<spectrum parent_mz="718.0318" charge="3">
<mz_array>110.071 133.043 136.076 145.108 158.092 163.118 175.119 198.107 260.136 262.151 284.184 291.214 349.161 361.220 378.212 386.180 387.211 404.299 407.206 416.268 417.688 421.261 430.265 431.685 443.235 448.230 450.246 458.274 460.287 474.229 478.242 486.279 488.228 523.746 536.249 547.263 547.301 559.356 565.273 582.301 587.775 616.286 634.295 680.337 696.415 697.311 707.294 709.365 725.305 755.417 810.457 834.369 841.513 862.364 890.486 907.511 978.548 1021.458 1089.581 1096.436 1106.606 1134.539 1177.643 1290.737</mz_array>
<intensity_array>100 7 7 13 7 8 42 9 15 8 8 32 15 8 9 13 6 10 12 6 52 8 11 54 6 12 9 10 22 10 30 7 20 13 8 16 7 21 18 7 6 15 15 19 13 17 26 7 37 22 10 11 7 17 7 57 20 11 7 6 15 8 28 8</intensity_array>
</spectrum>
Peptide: (+144.10)-DFASC(+57.02)HLAQAPNHVVVSR - 0.99
Chemical formula: C90[13C]3H146N29[15N]O27S; Theoretical neutral mass: 2151.0765 Da; Error: -1.4 ppm; Bonds covered: 17 of 17; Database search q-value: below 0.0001
Fragment matches: Imm-H (110.071), Imm-C(cam) (133.043), tag ion (145.108), y(1)-NH3 (158.092), y(1) (175.119), b(1) (260.136), y(2) (262.151), int(PNH) (349.161), y(3) (361.220), b(2) (407.206), b(6)++ (431.685), int(PNHV) (448.230), a(3) (450.246), y(4) (460.287), b(3) (478.242), b(7)++ (488.228), b(8)++ (523.746), b(4)-H2O (547.263), int(PNHVV) (547.301), y(5) (559.356), b(4) (565.273), b(9)++ (587.775), y(6) (696.415), a(5) (697.311), b(5)-H2O (707.294), b(5) (725.305), y(7) (810.457), a(6) (834.369), b(6) (862.364), y(8)-NH3 (890.486), y(8) (907.511), y(9) (978.548), y(10)-NH3 (1089.581), y(10) (1106.606), y(11) (1177.643), y(12) (1290.737)

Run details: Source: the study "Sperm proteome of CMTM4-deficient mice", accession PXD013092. Origin (species): Mus musculus. Sample details: material: sperm; itraq mix: Cmtm4 knockout and wild type. Digest: trypsin. The measurements were made on Q Exactive.